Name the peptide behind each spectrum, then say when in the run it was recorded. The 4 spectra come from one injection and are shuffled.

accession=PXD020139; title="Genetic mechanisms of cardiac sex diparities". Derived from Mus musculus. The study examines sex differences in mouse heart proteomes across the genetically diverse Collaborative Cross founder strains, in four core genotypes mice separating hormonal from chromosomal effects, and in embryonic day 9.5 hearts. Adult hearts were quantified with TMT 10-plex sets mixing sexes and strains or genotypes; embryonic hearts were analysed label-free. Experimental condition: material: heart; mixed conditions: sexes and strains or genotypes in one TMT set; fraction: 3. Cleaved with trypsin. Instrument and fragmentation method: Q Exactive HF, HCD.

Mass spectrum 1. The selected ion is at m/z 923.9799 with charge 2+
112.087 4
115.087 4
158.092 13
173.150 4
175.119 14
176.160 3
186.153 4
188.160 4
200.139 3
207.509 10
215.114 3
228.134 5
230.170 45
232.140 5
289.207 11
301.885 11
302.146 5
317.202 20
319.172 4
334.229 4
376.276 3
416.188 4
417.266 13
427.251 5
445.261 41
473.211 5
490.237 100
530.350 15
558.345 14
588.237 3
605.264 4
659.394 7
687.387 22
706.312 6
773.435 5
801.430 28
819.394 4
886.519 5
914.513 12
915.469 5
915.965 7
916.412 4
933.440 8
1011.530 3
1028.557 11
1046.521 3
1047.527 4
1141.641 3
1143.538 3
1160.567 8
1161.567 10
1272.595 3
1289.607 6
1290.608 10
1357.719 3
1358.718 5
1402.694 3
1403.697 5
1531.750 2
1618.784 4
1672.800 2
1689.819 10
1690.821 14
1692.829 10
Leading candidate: [TMT6plex]-SQIENINLTN[Deamidated]GNSGR (confidence 99%)
Fragment matches: 112.087: imm. R-NH3, 158.092: y1-NH3, 175.119: y1, 200.139: int(NI-CO), 215.114: y2-NH3, 228.134: int(NI), 230.170: tag ion, 232.140: y2, 289.207: a1, 302.146: y3-NH3, 317.202: b1, 319.172: y3, 416.188: y4-NH3, 417.266: a2, 427.251: b2-H2O, 445.261: b2, 473.211: y5-NH3, 490.237: y5, 530.350: a3, 558.345: b3, 588.237: y6-NH3, 605.264: y6, 659.394: a4, 687.387: b4, 706.312: y7, 773.435: a5, 801.430: b5, 819.394: y8, 886.519: a6, 914.513: b6, 915.469: p-NH3++, 915.965: p-NH3++ M+1, 916.412: y9-NH3, 933.440: y9, 1011.530: b7-NH3, 1028.557: b7, 1046.521: y10, 1141.641: b8, 1143.538: y11-NH3, 1160.567: y11, 1161.567: y11 M+1, 1289.607: y12, 1290.608: y12 M+1, 1357.719: b10, 1358.718: b10 M+1, 1402.694: y13
Eluted at 80.0 min

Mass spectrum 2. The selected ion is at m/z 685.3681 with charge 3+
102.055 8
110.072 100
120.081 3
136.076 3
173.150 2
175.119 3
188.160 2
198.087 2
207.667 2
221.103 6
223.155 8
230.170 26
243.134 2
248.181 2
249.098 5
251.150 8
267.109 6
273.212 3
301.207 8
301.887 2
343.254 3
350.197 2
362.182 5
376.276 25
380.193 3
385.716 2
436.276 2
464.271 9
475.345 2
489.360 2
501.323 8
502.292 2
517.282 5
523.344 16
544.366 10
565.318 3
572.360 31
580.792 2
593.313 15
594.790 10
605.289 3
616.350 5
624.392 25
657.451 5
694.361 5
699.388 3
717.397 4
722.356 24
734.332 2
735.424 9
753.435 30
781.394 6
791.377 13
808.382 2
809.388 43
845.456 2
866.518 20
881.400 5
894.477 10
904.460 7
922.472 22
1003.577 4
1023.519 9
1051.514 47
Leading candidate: [TMT6plex]-AYEESLEHLETFK[TMT6plex] (confidence 99%)
Fragment matches: 102.055: imm. E, 110.072: imm. H, 120.081: imm. F, 136.076: imm. Y, 223.155: int(HL-CO), 230.170: tag ion, 243.134: int(LE), 249.098: int(EH-H2O), 251.150: int(HL), 267.109: int(EH), 273.212: a1, 301.207: b1, 362.182: int(LEH-H2O), 376.276: y1, 380.193: int(LEH), 436.276: a2, 464.271: b2, 502.292: y6++, 523.344: y2, 565.318: a3, 593.313: b3, 594.790: b8++, 624.392: y3, 694.361: a4, 722.356: b4, 735.424: y4-H2O, 753.435: y4, 781.394: a5, 791.377: b5-H2O, 809.388: b5, 866.518: y5, 894.477: a6, 904.460: b6-H2O, 922.472: b6, 1003.577: y6, 1023.519: a7, 1051.514: b7
Eluted at 107.7 min

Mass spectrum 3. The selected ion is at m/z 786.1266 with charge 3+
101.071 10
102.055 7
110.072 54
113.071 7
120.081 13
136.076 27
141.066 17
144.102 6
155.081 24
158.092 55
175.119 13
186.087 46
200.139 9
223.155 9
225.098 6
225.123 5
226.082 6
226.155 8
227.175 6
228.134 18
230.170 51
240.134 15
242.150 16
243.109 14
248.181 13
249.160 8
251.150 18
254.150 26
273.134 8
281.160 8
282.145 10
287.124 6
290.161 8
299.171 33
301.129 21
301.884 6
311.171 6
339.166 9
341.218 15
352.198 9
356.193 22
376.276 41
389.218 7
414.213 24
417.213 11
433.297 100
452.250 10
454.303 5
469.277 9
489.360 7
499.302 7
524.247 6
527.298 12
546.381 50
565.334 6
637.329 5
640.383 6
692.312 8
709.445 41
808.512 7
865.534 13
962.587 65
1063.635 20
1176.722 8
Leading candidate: NALQNIILYHLTPGVYIGK[TMT6plex] (confidence 99%)
Fragment matches: 101.071: imm. Q, 110.072: imm. H, 136.076: imm. Y, 155.081: int(PG), 158.092: a2, 186.087: b2, 200.139: int(NI-CO), 223.155: int(HL-CO), 227.175: int(II), 228.134: int(NI), 230.170: tag ion, 242.150: int(LQ), 243.109: int(QN), 251.150: int(HL), 254.150: int(PGV), 273.134: int(YH-CO), 281.160: b3-H2O, 282.145: b3-NH3, 299.171: b3, 301.129: int(YH), 341.218: int(NII), 352.198: int(HLT), 356.193: int(LQN), 376.276: y1, 414.213: int(LYH), 417.213: int(PGVY), 433.297: y2, 454.303: int(NIIL), 469.277: int(LQNI), 524.247: b5-NH3, 527.298: int(ILYH), 546.381: y3, 637.329: b6-NH3, 709.445: y4, 808.512: y5, 865.534: y6, 962.587: y7, 1063.635: y8, 1176.722: y9
Eluted at 123.3 min

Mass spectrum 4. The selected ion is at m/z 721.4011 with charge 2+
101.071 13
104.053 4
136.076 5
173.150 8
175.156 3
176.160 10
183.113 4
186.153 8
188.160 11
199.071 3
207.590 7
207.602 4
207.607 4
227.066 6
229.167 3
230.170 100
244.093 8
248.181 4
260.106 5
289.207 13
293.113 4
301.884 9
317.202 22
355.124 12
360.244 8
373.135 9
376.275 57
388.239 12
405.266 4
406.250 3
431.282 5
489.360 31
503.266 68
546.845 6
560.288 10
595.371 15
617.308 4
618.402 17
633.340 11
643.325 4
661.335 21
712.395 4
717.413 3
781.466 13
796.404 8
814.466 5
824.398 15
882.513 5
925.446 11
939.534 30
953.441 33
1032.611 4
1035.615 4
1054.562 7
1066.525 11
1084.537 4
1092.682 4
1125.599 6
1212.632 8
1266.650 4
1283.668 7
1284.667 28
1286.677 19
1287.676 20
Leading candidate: [TMT6plex]-SADGTYELK[TMT6plex] (confidence 99%)
Fragment matches: 136.076: imm. Y, 230.170: tag ion, 244.093: int(ADG), 289.207: a1, 293.113: int(YE), 317.202: b1, 360.244: a2, 376.275: y1, 388.239: b2, 489.360: y2, 503.266: b3, 560.288: b4, 618.402: y3, 633.340: a5, 643.325: b5-H2O, 661.335: b5, 712.395: p-H2O++, 781.466: y4, 796.404: a6, 824.398: b6, 882.513: y5, 925.446: a7, 939.534: y6, 953.441: b7, 1054.562: y7, 1066.525: b8, 1125.599: y8
Eluted at 72.0 min